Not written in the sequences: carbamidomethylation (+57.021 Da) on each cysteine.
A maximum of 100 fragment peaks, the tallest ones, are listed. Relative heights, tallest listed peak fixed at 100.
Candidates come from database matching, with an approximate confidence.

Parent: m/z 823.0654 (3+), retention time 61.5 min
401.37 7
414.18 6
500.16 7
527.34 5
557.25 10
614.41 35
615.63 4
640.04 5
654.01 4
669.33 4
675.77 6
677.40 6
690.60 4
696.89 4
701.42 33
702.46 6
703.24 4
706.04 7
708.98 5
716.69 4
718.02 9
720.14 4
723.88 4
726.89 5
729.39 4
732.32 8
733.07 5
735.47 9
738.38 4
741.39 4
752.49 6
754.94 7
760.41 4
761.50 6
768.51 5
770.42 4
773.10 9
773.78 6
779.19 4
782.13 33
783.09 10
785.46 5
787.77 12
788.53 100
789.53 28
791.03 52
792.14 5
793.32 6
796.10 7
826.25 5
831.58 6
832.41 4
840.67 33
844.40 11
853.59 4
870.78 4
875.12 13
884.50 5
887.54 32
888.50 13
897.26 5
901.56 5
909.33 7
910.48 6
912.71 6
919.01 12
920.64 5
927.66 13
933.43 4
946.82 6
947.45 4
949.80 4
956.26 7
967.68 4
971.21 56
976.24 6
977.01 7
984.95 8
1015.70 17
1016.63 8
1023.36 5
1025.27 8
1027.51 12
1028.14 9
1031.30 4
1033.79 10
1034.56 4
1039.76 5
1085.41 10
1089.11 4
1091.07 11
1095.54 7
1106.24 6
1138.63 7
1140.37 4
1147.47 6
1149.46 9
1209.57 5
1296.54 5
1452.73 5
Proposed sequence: VASFCDHMFNSK[+27.9949]QVSSGGVLLR, probability 80%; or VASFCDHMFNS[+27.9949]KQVSSGGVLLR, probability 5%
These differ only in where the modification sits.
Measured neutral mass: 2466.174 Da
What each peak is, taking the likeliest candidate: 401.37 [y3], 557.25 [y5], 614.41 [y6], 701.42 [y7], 788.53 [y8], 887.54 [y9], 1015.70 [y10], 1149.46 [y20 2+], 1095.54 [b9], 1209.57 [b10], 1296.54 [b11], 1452.73 [b12], 726.89 [b12 2+], 791.03 [b13 2+], 840.67 [b14 2+], 927.66 [b16 2+], 1033.79 [b19 2+], 770.42 [y8-H2O], 718.02 [b12-H2O 2+], 782.13 [b13-H2O 2+], 875.12 [b15-H2O 2+], 1025.27 [b19-H2O 2+ or b19-NH3 2+], 702.46 [y7 13C], 789.53 [y8 13C], 888.50 [y9 13C], 1016.63 [y10 13C]

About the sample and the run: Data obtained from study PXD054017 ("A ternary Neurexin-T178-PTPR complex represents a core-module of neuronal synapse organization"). Organisms in this study: Mus musculus and Rattus norvegicus. The sample: material: brain membrane fraction; treatment: control IgG affinity purification; method: Orbitrap Elite, CID top10. Digested with trypsin. The fragmentation method was CID. The fragment scans are low resolution (about ±0.5 m/z).